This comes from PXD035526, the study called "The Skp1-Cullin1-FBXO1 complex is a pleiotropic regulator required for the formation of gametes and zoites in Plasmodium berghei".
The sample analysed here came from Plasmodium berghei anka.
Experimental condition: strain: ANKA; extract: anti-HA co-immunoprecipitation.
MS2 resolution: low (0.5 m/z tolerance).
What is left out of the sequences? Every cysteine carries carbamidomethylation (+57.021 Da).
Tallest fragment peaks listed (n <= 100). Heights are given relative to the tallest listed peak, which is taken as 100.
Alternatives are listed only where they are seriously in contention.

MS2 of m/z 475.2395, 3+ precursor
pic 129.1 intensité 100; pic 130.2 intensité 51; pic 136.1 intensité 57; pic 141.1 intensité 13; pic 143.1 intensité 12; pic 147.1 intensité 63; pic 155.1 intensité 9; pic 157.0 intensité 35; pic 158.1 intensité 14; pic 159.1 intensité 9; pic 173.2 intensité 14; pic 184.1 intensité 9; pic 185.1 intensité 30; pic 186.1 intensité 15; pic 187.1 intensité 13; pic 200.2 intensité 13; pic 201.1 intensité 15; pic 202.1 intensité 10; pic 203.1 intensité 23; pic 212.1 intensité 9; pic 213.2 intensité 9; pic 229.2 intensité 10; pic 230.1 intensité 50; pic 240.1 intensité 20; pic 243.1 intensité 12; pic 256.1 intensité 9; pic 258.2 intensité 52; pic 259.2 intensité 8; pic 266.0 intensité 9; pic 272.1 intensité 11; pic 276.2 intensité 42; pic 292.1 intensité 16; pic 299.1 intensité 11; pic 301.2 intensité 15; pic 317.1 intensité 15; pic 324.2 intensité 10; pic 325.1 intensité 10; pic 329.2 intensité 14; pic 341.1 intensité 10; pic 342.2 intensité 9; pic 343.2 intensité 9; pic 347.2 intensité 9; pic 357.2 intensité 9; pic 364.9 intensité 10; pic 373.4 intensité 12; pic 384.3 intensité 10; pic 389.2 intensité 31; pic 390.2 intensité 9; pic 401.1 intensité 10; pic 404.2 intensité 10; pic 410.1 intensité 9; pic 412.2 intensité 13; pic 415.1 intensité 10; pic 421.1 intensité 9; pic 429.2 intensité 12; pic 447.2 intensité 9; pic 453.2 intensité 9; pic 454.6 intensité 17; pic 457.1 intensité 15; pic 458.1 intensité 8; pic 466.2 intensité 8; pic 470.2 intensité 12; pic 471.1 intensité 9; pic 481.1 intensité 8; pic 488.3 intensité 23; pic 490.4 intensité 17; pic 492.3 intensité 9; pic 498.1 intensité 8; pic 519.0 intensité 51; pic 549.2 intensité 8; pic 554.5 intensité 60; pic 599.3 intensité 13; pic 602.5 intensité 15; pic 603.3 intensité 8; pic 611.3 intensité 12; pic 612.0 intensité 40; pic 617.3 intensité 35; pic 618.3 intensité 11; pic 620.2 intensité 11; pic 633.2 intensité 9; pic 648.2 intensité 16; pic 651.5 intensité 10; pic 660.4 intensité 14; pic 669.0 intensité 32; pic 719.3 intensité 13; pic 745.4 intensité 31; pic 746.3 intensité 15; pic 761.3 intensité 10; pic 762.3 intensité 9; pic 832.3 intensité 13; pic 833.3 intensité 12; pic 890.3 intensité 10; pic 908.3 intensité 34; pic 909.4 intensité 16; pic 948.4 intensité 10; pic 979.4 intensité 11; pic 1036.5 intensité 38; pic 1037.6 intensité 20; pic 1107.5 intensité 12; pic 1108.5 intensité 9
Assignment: SNN[Deamidated]AGAYKEVIEK
Confidence: 0.90
Alternative assignments: SN[Deamidated]NAGAYKEVIEK - 0.05
Mods: deamidation on N3
Molecular formula: C61H98N16O23
Error: -1.7 ppm
Cleavages seen: 12 of 12
Observed mass: 1422.697 Da
Identified fragments for the first candidate: 129.1 -> y1-H2O, 136.1 -> imm(Y), 147.1 -> y1, 276.2 -> y2, 317.1 -> b3, 373.4 -> y6²⁺, 389.2 -> y3, 390.2 -> y3+i, 404.2 -> b8²⁺, 470.2 -> y4-H2O, 488.3 -> y4, 490.4 -> y8²⁺, 498.1 -> b6-H2O, 519.0 -> y9²⁺, 554.5 -> y10²⁺, 599.3 -> y5-H2O, 612.0 -> y11²⁺, 617.3 -> y5, 618.3 -> y5+i, 669.0 -> y12²⁺, 745.4 -> y6, 746.3 -> y6+i, 908.3 -> y7, 909.4 -> y7+i, 979.4 -> y8, 1036.5 -> y9, 1037.6 -> y9+i, 1107.5 -> y10, 1108.5 -> y10+i